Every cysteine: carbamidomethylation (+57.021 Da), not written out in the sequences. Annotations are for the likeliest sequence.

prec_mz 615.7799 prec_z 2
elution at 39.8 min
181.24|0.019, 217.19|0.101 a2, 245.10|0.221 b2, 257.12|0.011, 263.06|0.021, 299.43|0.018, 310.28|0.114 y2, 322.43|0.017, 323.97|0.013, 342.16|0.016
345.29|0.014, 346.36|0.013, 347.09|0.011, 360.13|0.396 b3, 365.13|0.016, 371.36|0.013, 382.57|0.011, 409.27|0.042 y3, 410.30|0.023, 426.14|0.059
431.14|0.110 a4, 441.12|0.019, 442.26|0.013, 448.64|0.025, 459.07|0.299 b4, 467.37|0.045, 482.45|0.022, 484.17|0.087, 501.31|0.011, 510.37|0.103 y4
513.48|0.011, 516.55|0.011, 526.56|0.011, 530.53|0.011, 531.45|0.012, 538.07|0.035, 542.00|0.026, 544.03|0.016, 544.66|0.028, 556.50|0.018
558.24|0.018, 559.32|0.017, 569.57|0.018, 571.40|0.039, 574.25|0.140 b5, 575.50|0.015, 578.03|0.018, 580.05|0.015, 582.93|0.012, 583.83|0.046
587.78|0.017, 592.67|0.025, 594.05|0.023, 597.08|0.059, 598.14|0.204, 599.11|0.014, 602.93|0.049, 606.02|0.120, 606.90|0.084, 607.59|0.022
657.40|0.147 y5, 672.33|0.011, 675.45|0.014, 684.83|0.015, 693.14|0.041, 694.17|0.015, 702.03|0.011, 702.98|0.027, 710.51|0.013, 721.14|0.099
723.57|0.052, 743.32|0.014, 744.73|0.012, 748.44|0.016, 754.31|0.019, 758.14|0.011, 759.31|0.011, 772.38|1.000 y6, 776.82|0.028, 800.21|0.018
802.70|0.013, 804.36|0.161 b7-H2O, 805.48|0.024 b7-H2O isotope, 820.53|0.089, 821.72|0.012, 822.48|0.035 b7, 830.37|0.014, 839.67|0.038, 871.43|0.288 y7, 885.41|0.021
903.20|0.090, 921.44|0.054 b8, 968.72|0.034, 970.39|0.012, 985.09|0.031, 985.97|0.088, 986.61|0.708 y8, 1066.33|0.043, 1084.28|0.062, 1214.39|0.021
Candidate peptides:
1. DEDVDFTVYK: near certain
Formula: C55H79N11O21; Calculated mass: 1229.5452 Da; Bonds covered: 7 of 9; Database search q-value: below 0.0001

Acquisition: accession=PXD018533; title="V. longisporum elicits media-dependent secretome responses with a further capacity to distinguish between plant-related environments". The analysed material came from Verticillium longisporum. Experimental condition: strain: Vl43; material: culture supernatant (exoproteome); medium: simulated xylem medium; time: 4 days in test medium after 4 days pre-culture. Enzyme: trypsin. The instrument in this experiment was LTQ Orbitrap Velos; ions were fragmented by CID. Low-resolution MS/MS; allow 0.5 m/z on fragment masses.